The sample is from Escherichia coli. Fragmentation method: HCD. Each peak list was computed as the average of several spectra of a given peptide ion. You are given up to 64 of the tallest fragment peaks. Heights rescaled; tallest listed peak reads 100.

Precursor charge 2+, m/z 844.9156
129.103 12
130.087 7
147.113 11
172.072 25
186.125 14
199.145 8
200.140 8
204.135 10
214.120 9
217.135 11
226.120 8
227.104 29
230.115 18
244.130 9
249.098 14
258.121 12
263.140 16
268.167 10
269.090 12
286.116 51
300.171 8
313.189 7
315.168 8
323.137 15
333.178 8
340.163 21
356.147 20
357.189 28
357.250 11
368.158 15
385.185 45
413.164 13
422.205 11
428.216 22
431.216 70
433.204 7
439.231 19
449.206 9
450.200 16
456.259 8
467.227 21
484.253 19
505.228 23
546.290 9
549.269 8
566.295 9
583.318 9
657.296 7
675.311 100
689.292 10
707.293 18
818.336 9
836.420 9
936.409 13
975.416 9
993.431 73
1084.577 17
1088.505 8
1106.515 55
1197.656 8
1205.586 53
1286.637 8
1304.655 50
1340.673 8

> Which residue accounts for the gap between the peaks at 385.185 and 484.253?
Gap of 99.068 observed, consistent with residue mass 99.068 for valine (V).

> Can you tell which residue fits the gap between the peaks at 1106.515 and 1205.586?
Difference 99.071, in line with valine (V) (residue mass 99.068).

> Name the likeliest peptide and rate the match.
GNNVVVLGTQW[Oxidation]GDEGK
Conf.: 99%

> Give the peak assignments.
{"y9": 993.431, "y10": 1106.515, "y11": 1205.586, "b3": 286.116, "y12": 1304.655, "b4": 385.185, "a4": 357.189, "b2": 172.072, "y5": 505.228, "b5-NH3": 467.227, "b5": 484.253, "int TQ": 230.115, "b4-NH3": 368.158, "y2-H2O": 186.125, "y8": 936.409, "a3": 258.121, "b3-NH3": 269.090, "y1-H2O": 129.103, "y1": 147.113, "y6-H2O": 689.292, "y2": 204.135, "y9-H2O": 975.416, "y7-NH3": 818.336, "int NV": 214.120, "b6-NH3": 566.295, "b6": 583.318, "y3": 333.178, "int VV": 199.145, "a5": 456.259, "y3-H2O": 315.168, "y10-H2O": 1088.505, "y12-H2O": 1286.637, "int NVV": 313.189, "y1-NH3": 130.087}

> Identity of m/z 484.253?
The peak at m/z 484.253 is assigned to b5, which represents the first 5 residues (GNNVV), charge 1+.

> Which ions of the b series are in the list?
b2, b3, b4, b5 and b6.

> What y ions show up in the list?
y1, y2, y3, y5, y8, y9, y10, y11 and y12.